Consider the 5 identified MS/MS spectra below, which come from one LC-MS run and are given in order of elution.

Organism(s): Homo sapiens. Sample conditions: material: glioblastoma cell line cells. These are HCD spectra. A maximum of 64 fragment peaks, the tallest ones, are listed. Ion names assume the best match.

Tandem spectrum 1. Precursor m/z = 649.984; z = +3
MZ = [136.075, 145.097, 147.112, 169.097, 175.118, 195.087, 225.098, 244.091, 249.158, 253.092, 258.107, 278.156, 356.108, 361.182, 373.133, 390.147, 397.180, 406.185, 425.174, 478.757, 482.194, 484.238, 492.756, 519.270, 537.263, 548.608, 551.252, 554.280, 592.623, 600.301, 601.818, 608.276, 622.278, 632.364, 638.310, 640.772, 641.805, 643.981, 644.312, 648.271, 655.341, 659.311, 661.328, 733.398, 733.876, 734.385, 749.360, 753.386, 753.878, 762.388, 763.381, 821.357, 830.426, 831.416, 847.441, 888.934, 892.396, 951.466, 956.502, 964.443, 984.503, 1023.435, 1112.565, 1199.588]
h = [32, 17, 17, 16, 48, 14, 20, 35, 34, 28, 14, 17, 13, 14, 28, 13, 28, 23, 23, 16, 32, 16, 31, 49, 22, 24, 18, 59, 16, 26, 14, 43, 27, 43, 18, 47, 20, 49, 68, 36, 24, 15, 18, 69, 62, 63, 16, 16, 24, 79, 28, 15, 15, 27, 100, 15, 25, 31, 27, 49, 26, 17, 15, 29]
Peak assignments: [(175.118, "y1"), (406.185, "y3"), (519.270, "y4"), (632.364, "y5"), (733.398, "y6"), (847.441, "y7"), (984.503, "y8"), (492.756, "y8^2"), (1112.565, "y10"), (1199.588, "y11"), (600.301, "y11^2"), (733.876, "y14^2"), (762.388, "y15^2"), (554.280, "y16^3"), (592.623, "y17^3"), (425.174, "b4"), (482.194, "b5"), (749.360, "b8"), (964.443, "b11"), (551.252, "b12^2"), (608.276, "b13^2"), (195.087, "y3-NH3^2"), (830.426, "y7-NH3"), (484.238, "y8-NH3^2"), (753.386, "y15-H2O^2"), (753.878, "y15-NH3^2"), (763.381, "b16-NH3^2"), (145.097, "a2"), (397.180, "a4"), (643.981, "precursor-H2O^3"), (644.312, "precursor-NH3^3"), (169.097, "int PA"), (225.098, "int DH-CO"), (253.092, "int DH")]
Rank 1: TADHGPAVSGAHNTIIC[Carbamidomethyl]AR
Confidence in the match: high
Formula: C80H130N28O27S; Theoretical neutral mass: 1946.9381 Da; Bond coverage: 13 of 18; Source protein: ATP-citrate synthase (ACLY, P53396); Precursor neutral mass: 1946.930 Da

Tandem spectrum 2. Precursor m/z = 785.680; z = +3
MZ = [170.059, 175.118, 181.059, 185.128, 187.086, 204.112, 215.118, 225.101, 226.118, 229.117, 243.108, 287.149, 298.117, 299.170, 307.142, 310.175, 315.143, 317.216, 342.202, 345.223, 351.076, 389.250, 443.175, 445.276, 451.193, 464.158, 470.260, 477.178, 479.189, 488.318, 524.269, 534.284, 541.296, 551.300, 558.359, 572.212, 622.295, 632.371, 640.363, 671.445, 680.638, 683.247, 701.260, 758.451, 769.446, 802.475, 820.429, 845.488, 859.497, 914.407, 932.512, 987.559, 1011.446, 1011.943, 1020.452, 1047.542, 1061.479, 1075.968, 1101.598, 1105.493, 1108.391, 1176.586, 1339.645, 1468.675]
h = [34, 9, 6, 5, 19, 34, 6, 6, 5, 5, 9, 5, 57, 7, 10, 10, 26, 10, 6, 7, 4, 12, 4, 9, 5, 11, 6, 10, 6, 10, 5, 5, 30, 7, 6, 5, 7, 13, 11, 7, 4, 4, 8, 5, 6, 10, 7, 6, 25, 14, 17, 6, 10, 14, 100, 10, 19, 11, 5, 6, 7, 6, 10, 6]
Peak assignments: [(389.250, "y3"), (488.318, "y4"), (758.451, "y7"), (845.488, "y8"), (932.512, "y9"), (1047.542, "y10"), (524.269, "y10^2"), (1176.586, "y11"), (1339.645, "y12"), (1468.675, "y13"), (914.407, "y16^2"), (1020.452, "y18^2"), (680.638, "y18^3"), (315.143, "b2"), (1011.446, "y18-H2O^2"), (1011.943, "y18-NH3^2"), (1075.968, "y19-NH3^2"), (298.117, "b2-NH3"), (287.149, "a2"), (226.118, "int QP"), (443.175, "int PDTE"), (701.260, "int PDTEEE")]
Rank 1: WQPDTEEEYEDSSGNVVNKK with an M+1 precursor
Confidence in the match: fairly high
Formula: C100H148N26O40; Theoretical neutral mass: 2353.0346 Da; Bond coverage: 11 of 19; Source protein: Splicing factor 3A subunit 3 (SF3A3, Q12874); Precursor neutral mass: 2354.018 Da (M+1 peak)

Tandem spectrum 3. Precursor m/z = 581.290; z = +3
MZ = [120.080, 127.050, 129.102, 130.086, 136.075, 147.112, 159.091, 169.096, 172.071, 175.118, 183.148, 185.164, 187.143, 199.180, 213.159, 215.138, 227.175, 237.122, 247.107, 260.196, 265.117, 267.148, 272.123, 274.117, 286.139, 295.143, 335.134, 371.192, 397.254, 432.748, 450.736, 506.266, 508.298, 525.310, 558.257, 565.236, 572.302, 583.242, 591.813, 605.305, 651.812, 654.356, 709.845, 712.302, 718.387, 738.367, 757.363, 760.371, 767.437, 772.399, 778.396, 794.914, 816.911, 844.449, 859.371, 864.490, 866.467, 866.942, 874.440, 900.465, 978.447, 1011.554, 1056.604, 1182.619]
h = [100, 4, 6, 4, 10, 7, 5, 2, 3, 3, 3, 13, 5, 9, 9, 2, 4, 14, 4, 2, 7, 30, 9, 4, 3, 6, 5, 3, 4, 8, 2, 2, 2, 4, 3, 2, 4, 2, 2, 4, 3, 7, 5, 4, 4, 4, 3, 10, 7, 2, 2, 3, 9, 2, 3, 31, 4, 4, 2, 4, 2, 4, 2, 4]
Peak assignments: [(147.112, "y1"), (260.196, "y2"), (397.254, "y3"), (525.310, "y4"), (654.356, "y5"), (767.437, "y6"), (864.490, "y7"), (432.748, "y7^2"), (1011.554, "y8"), (1182.619, "y10"), (591.813, "y10^2"), (295.143, "b2"), (129.102, "y1-H2O"), (130.086, "y1-NH3"), (712.302, "b6-H2O"), (859.371, "b7-H2O"), (267.148, "a2"), (172.071, "int GN"), (237.122, "int TY-CO"), (247.107, "int TY-H2O"), (265.117, "int TY"), (335.134, "int YGN"), (371.192, "int LEQ"), (605.305, "int PLEQH"), (718.387, "int PLEQHL"), (120.080, "imm F"), (136.075, "imm Y")]
Rank 1: FFTYGNFPLEQHLK with an M+1 precursor
Confidence in the match: fairly high
Formula: C85H117N19O21; Theoretical neutral mass: 1739.8671 Da; Bond coverage: 10 of 13; Source protein: Presequence protease, mitochondrial (PITRM1, Q5JRX3); Precursor neutral mass: 1740.848 Da (M+1 peak)

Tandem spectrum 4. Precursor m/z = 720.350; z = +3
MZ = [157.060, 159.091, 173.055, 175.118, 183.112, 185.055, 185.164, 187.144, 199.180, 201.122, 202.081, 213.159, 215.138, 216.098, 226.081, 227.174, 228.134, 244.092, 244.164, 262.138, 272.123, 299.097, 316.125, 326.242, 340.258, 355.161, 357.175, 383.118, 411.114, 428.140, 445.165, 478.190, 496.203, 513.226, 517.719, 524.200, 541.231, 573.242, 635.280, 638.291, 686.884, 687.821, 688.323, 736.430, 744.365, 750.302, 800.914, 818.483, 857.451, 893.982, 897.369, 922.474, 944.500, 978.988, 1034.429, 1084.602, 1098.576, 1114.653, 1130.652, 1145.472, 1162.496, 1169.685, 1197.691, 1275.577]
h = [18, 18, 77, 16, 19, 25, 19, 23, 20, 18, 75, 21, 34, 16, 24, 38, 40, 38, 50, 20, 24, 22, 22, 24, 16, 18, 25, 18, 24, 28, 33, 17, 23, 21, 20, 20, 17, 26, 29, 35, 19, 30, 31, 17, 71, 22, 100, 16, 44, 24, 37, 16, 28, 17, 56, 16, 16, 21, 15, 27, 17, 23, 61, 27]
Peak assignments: [(262.138, "y2"), (635.280, "y5"), (750.302, "y6"), (897.369, "y7"), (1034.429, "y8"), (517.719, "y8^2"), (1162.496, "y9"), (1275.577, "y10"), (638.291, "y10^2"), (687.821, "y11^2"), (744.365, "y12^2"), (800.914, "y13^2"), (857.451, "y14^2"), (978.988, "y16^2"), (202.081, "b2"), (316.125, "b3"), (445.165, "b4"), (1145.472, "y9-NH3"), (573.242, "y9-NH3^2"), (185.055, "b2-NH3"), (299.097, "b3-NH3"), (428.140, "b4-NH3"), (541.231, "b5-NH3"), (185.164, "int LV-CO"), (199.180, "int II-CO"), (213.159, "int LV"), (216.098, "int NE-CO"), (226.081, "int NE-H2O"), (227.174, "int II"), (244.092, "int NE"), (326.242, "int ILV"), (340.258, "int IIL"), (357.175, "int NEI"), (688.323, "y11^2 M+1")]
Rank 1: SNNEIILVLQHFDNC[Carbamidomethyl]VDK with an M+1 precursor
Confidence in the match: fairly high
Close rivals: SNN[Deamidated]EIILVLQHFDNC[Carbamidomethyl]VDK, very low
Formula: C93H148N26O31S; Theoretical neutral mass: 2157.0525 Da; Bond coverage: 13 of 17; Source protein: Spermatogenesis-associated serine-rich protein 2 (SPATS2, Q86XZ4); Precursor neutral mass: 2158.028 Da (M+1 peak)

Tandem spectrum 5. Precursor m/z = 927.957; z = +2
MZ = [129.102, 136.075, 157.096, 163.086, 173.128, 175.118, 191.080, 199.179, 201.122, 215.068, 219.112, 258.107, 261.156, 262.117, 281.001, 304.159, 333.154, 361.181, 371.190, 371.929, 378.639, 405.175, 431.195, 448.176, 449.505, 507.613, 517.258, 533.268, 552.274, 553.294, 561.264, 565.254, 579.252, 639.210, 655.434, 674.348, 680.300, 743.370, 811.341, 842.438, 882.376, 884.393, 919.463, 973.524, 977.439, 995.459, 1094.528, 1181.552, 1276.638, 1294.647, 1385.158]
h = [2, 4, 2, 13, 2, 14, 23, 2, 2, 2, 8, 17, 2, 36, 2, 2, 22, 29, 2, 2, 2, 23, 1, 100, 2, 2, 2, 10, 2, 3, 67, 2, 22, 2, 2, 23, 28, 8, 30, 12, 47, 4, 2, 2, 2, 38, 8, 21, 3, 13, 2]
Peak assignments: [(175.118, "y1"), (304.159, "y2"), (361.181, "y3"), (579.252, "y5"), (680.300, "y6"), (811.341, "y7"), (882.376, "y8"), (995.459, "y9"), (1094.528, "y10"), (1181.552, "y11"), (1294.647, "y12"), (191.080, "b1"), (262.117, "b2"), (333.154, "b3"), (448.176, "b4"), (561.264, "b5"), (674.348, "b6"), (973.524, "b9"), (743.370, "b7-H2O"), (842.438, "b8-H2O"), (163.086, "a1"), (533.268, "a5"), (173.128, "int IS-CO"), (201.122, "int IS"), (258.107, "int AAD"), (371.190, "int AADI")]
Rank 1: [Carbamyl]-FAADIISVLAMTMSGER
Confidence in the match: high
Formula: C79H131N21O26S2; Theoretical neutral mass: 1853.9016 Da; Bond coverage: 15 of 16; Source protein: 26S proteasome non-ATPase regulatory subunit 2 (PSMD2, Q13200); Precursor neutral mass: 1853.899 Da